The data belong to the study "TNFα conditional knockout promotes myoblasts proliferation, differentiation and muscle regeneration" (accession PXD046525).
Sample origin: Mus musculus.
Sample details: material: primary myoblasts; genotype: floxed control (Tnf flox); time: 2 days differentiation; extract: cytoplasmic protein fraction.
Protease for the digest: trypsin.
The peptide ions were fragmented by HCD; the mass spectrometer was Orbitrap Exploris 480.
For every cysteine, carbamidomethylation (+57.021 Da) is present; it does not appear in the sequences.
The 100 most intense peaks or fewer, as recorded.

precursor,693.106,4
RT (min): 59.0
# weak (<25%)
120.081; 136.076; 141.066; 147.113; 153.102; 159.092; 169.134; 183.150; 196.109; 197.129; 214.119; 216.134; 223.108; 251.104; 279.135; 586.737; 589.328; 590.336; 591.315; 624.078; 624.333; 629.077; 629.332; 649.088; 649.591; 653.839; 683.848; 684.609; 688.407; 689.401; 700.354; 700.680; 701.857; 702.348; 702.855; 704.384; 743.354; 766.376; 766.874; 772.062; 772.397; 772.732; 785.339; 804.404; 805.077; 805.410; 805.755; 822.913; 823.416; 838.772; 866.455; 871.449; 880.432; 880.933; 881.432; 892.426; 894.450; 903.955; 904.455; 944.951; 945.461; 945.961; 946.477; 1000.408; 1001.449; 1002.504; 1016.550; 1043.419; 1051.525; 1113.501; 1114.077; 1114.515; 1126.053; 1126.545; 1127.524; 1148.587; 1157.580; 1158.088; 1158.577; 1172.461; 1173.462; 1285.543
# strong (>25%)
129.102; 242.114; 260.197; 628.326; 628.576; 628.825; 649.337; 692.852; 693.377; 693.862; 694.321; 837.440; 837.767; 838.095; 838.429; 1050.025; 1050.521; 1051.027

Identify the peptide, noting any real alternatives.
GTTPVSKPLEDIEARPDMQLESDLK 0.99

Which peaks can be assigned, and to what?
147.113: y1; 260.197: y2; 704.384: y6; 701.857: y12(2+); 766.376: y13(2+); 822.913: y14(2+); 880.432: y15(2+); 944.951: y16(2+); 1050.025: y18(2+); 700.354: y18(3+); 1114.077: y19(2+); 1157.580: y20(2+); 772.062: y20(3+); 805.077: y21(3+); 837.440: y22(3+); 628.326: y22(4+); 903.955: b17(2+); 129.102: y1-H2O; 945.461: y8-H2O; 1148.587: y20-H2O(2+); 141.066: b2-H2O; 242.114: b3-H2O; 628.576: y22(4+)+i; 628.825: y22(4+)+2i; 629.077: y22(4+)+3i; 766.874: y13(2+)+i; 772.397: y20(3+)+i; 772.732: y20(3+)+2i; 805.410: y21(3+)+i; 823.416: y14(2+)+i; 837.767: y22(3+)+i; 838.095: y22(3+)+2i; 838.429: y22(3+)+3i; 880.933: y15(2+)+i; 881.432: y15(2+)+2i; 904.455: b17(2+)+i; 1050.521: y18(2+)+i; 1051.027: y18(2+)+2i; 1051.525: y18(2+)+3i; 1158.088: y20(2+)+i